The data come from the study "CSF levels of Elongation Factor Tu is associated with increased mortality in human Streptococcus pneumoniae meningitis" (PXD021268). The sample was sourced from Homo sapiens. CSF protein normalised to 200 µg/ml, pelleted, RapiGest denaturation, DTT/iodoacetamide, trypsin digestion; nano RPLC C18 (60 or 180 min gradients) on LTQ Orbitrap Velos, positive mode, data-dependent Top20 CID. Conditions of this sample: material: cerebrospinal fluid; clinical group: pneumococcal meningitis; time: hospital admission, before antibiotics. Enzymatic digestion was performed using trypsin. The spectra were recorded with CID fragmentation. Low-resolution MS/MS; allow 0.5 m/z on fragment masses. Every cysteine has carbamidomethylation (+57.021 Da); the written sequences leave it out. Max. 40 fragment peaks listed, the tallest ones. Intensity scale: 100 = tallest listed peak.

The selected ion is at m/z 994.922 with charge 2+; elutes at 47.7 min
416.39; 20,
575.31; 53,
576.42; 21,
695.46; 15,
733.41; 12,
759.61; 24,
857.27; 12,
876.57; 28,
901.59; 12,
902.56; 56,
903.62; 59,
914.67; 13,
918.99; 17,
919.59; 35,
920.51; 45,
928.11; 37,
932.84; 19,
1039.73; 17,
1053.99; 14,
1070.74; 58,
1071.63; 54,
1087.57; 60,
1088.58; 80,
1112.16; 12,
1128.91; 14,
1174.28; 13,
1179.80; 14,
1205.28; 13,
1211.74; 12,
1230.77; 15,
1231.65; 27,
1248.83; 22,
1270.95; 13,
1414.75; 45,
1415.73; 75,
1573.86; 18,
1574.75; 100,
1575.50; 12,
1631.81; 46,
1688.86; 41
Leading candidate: YGPPCPSCPAPEFLGGPSV
Chance of being right: 0.80
Other candidates: none
Identified fragments: 416.39 [y5], 575.31 [b5], 576.42 [b5 M+1], 759.61 [b7], 901.59 [b8-H2O], 902.56 [y9], 919.59 [b8], 1070.74 [y11], 1087.57 [b10], 1230.77 [y12], 1414.75 [y14], 1573.86 [b14], 1574.75 [y15]